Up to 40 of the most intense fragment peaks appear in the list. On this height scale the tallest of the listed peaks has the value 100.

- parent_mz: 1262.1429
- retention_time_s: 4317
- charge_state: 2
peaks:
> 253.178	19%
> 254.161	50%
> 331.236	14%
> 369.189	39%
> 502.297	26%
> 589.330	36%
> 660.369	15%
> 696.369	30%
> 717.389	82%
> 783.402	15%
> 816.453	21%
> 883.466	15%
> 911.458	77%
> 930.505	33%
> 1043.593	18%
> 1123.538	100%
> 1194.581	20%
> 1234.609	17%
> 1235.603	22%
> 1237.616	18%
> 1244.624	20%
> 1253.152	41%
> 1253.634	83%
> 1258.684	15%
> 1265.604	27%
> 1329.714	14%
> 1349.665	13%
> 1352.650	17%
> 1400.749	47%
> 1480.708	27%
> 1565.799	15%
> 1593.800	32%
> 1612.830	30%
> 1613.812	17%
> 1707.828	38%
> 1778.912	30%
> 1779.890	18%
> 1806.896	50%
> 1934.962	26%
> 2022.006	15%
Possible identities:
1) RPDVVESQPDAASQLNVGASGNLAK [0.99]
PTMs: none
Elemental formula: C105H175N33O39
Theoretical neutral mass: 2522.2725 Da
Share of listed intensity explained: 90%
Organism: Mus musculus
Fragment ions: 254.161 [b2], 331.236 [y3], 369.189 [b3], 502.297 [y5], 589.330 [y6], 660.369 [y7], 696.369 [b6], 717.389 [y8], 783.402 [b7], 816.453 [y9], 883.466 [a8], 911.458 [b8], 930.505 [y10], 1043.593 [y11], 1123.538 [b10], 1194.581 [b11], 1237.616 [a12], 1253.152 [p-H2O(2+)], 1253.634 [p-NH3(2+)], 1258.684 [y13], 1265.604 [b12], 1329.714 [y14], 1352.650 [b13], 1400.749 [y15], 1480.708 [b14], 1565.799 [a15], 1593.800 [b15], 1612.830 [y17], 1707.828 [b16], 1778.912 [a17], 1806.896 [b17], 1934.962 [b19], 2022.006 [b20]

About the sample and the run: The sample was taken from Mus musculus. Conditions of this sample: genotype: wild type. The protease here was trypsin. The method of fragmentation was HCD.